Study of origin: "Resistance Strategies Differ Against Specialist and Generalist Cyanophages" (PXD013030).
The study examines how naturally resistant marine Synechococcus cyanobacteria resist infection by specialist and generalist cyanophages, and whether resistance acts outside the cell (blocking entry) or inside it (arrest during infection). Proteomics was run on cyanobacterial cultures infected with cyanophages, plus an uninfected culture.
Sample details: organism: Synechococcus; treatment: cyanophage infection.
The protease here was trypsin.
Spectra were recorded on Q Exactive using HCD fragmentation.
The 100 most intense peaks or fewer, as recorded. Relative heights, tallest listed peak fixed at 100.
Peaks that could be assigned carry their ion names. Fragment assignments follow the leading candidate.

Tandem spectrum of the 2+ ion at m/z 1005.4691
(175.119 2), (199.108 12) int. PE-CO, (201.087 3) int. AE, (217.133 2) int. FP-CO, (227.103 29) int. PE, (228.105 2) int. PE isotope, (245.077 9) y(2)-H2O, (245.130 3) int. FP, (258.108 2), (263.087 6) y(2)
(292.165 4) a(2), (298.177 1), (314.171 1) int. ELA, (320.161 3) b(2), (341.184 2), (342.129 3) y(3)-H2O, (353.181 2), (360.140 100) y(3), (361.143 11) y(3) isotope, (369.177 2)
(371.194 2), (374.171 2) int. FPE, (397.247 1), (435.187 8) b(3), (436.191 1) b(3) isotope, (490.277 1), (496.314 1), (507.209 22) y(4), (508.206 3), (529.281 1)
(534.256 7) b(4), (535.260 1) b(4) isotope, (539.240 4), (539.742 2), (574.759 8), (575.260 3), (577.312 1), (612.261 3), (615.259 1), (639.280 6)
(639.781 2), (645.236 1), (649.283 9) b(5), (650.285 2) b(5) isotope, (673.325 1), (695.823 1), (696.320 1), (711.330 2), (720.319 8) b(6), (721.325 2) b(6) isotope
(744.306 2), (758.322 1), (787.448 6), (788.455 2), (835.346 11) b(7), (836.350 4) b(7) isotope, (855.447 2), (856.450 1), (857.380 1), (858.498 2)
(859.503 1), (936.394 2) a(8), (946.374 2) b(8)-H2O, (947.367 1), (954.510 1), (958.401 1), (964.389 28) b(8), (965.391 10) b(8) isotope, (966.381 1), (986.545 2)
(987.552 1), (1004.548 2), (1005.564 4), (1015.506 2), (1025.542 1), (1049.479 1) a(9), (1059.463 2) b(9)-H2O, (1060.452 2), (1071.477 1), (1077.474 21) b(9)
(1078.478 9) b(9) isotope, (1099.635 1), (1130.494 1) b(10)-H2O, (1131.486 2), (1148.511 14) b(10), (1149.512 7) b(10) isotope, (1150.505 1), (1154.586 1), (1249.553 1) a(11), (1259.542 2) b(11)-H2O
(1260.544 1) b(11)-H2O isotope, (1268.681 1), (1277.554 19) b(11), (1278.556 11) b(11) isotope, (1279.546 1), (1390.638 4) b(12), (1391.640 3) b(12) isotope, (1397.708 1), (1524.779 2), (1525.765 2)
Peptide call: [+57.0215]-VYDVDADELAELLFPED
Est. probability: 20%
Also possible: VYD[+57.0215]VDADELAELLFPED - 10%; something unlisted - 70%
Observed mass: 2008.924 Da